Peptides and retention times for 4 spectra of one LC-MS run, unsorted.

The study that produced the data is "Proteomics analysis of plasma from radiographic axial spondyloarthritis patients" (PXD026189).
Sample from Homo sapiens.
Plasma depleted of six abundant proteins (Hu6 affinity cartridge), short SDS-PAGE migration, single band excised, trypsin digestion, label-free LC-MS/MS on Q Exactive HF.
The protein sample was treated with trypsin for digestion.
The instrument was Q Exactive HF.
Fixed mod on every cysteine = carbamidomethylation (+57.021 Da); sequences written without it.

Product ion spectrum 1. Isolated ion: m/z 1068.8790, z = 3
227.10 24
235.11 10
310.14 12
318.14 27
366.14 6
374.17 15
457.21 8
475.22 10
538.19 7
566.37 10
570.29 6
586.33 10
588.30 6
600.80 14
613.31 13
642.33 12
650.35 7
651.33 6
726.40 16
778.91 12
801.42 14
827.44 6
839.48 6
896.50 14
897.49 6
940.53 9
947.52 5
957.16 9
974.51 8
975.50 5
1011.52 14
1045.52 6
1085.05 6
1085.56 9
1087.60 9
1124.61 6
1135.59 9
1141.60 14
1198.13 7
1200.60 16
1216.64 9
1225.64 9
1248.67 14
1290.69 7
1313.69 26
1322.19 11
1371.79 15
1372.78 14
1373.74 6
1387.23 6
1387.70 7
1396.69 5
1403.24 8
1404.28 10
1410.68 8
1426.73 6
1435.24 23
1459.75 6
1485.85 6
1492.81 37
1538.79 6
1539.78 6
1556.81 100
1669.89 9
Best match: FSTPEFTILNTFHIPSFTIDFVEM[+15.9949]KVK
Est. probability: 0.99
Explained peaks:
* 1556.81 = y13
* 1492.81 = y13-CH4SO
* 318.14 = b3-H2O
* 1313.69 = y22-NH3²⁺
* 227.10 = internal PE
* 1435.24 = y24²⁺
* 374.17 = internal PEF
* 896.50 = y7
* 1248.67 = y21²⁺
* 1011.52 = y8
* 1141.60 = y19²⁺
* 778.91 = y13²⁺
* 1322.19 = y22²⁺
* 235.11 = b2
* 475.22 = internal TPEF
* 1085.56 = y18²⁺ isotope
* 1225.64 = y10
* 1669.89 = y14
* 957.16 = y24³⁺
* 1403.24 = y24-CH4SO²⁺
* 1198.13 = y20²⁺
* 650.35 = y5
* 1539.78 = y13-NH3
* 1085.05 = y18²⁺
* 1538.79 = y13-H2O
* 588.30 = internal PEFTI
* 1426.73 = y24-NH3²⁺
* 1124.61 = y9
* 1459.75 = y12
* 947.52 = y8-CH4SO
RT: 87.3 min

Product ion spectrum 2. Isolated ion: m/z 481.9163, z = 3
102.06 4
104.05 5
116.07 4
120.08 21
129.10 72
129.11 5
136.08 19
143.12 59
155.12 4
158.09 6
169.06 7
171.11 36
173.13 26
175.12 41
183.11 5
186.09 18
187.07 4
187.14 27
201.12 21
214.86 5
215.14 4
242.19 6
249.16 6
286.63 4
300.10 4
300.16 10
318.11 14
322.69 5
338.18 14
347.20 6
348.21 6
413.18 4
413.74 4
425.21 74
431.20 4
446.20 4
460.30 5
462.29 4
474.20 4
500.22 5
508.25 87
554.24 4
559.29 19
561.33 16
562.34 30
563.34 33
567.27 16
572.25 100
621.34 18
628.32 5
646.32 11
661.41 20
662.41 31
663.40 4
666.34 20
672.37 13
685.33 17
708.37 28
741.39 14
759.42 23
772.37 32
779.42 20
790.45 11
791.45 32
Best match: LKEGMLSIM[+15.9949]SYR
Est. probability: 0.98
Explained peaks:
* 572.25 = y4
* 508.25 = y4-CH4SO
* 425.21 = y3
* 175.12 = y1
* 772.37 = y6
* 708.37 = y6-CH4SO
* 136.08 = Y immonium
* 559.29 = b5
* 621.34 = y5-CH4SO
* 685.33 = y5
* 318.11 = internal EGM
* 338.18 = y2
* 741.39 = b7-H2O
* 672.37 = b6
* 242.19 = b2
* 158.09 = y1-NH3
* 104.05 = M immonium
* 129.11 = R immonium
* 102.06 = E immonium
* 300.10 = internal EGM-H2O
* 431.20 = internal EGML
* 286.63 = y4²⁺
* 554.24 = y4-H2O
RT: 44.7 min

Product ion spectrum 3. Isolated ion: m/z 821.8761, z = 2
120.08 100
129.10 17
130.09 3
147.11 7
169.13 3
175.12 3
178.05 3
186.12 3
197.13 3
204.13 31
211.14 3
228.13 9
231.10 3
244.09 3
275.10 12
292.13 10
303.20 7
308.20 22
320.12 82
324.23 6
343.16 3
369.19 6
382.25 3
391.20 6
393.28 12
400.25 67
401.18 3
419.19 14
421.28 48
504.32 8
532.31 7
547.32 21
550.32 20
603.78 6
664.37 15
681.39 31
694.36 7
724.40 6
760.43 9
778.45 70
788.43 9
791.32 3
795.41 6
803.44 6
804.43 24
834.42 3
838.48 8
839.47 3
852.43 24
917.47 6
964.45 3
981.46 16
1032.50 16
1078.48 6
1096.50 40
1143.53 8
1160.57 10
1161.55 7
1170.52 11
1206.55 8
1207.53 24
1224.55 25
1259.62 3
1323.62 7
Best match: DGFVQDEGTM[+15.9949]FPVGK
Est. probability: 0.99
Explained peaks:
* 120.08 = F immonium
* 320.12 = b3
* 400.25 = y4
* 1096.50 = y10
* 204.13 = y2
* 1224.55 = y11
* 852.43 = y8
* 1207.53 = y11-NH3
* 547.32 = y5
* 129.10 = y1-H2O
* 981.46 = y9
* 1032.50 = y10-CH4SO
* 419.19 = b4
* 292.13 = a3
* 228.13 = internal VQ
* 788.43 = y8-CH4SO
* 1206.55 = y11-H2O
* 1323.62 = y12
* 694.36 = y6
* 147.11 = y1
* 303.20 = y3
* 917.47 = y9-CH4SO
* 603.78 = y11-H2O²⁺
* 391.20 = a4
* 1078.48 = y10-H2O
* 795.41 = y7
* 244.09 = internal QD
* 186.12 = y2-H2O
* 169.13 = internal PV-CO
* 382.25 = y4-H2O
* 401.18 = b4-H2O
* 197.13 = internal PV
* 791.32 = b7
* 130.09 = y1-NH3
* 343.16 = internal VQD
* 964.45 = y9-NH3
* 834.42 = y8-H2O
RT: 62.0 min

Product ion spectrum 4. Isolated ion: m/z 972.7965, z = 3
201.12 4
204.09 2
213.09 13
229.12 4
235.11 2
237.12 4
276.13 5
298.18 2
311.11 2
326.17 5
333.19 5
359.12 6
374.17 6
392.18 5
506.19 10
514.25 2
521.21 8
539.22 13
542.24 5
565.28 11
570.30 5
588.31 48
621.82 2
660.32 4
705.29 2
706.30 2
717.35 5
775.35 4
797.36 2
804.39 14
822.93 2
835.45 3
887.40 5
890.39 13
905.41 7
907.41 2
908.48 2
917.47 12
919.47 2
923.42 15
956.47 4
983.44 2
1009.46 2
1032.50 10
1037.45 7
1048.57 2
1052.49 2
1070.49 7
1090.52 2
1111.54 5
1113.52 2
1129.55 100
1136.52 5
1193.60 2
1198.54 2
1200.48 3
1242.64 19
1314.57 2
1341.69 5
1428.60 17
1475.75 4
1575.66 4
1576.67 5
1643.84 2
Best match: EVYM[+15.9949]PSSIFQDDFVIPDISEPGTWK
Est. probability: 0.99
Explained peaks:
* 1129.55 = y10
* 588.31 = y5
* 1242.64 = y11
* 1428.60 = b12
* 923.42 = b8
* 804.39 = y7
* 213.09 = internal PD
* 539.22 = b4
* 917.47 = y8
* 565.28 = y10²⁺
* 1032.50 = y9
* 506.19 = internal FQDD
* 521.21 = b4-H2O
* 905.41 = b8-H2O
* 1070.49 = b9
* 374.17 = b3-H2O
* 359.12 = internal QDD
* 1341.69 = y12
* 1576.67 = b13 isotope
* 326.17 = internal IPD
* 392.18 = b3
* 1111.54 = y10-H2O
* 542.24 = internal PDISE
* 276.13 = internal FQ
* 333.19 = y2
* 570.30 = y5-H2O
* 717.35 = y6
* 229.12 = b2
* 1575.66 = b13
* 201.12 = a2
* 311.11 = internal YM[+15.9949]
* 705.29 = b6-H2O
* 1052.49 = b9-H2O
* 1198.54 = b10
* 621.82 = y11²⁺
RT: 88.1 min